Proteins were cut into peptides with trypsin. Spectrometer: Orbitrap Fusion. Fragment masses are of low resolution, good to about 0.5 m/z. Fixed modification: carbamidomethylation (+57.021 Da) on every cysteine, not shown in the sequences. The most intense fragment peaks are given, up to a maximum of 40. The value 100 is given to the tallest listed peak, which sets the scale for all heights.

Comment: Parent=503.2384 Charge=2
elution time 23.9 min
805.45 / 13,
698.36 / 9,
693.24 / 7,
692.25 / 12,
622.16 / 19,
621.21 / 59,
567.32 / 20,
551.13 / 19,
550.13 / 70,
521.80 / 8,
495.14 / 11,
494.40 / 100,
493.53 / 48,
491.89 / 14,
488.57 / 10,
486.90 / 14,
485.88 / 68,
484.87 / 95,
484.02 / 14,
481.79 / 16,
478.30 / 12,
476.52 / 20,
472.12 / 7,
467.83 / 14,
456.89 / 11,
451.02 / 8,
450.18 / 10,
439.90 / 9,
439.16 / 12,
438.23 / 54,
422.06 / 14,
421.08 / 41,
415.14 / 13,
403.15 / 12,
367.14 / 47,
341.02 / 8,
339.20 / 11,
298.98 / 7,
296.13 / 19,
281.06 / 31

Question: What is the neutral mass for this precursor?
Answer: From (m/z − 1.00728) × 2 we get 1004.462 Da.

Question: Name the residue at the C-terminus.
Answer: Arginine, i.e. R.

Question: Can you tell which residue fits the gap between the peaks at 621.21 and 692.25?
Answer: For a gap of 71.04, the match is alanine (A), with residue mass 71.04.

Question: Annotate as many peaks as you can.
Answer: 421.08: y3+, 550.13: y4+, 621.21: y5+, 692.25: y6+, 805.45: y7+, 296.13: b3-H2O+, 367.14: b4-H2O+, 438.23: b5-H2O+, 567.32: b6-H2O+, 698.36: b7-H2O+, 403.15: y3-H2O+ or y7++, 494.40: precursor-H2O++, 422.06: y3+ isotope, 439.16: b5-H2O+ isotope, 551.13: y4+ isotope, 622.16: y5+ isotope, 693.24: y6+ isotope

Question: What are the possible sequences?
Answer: EALAAEMDR, 0.99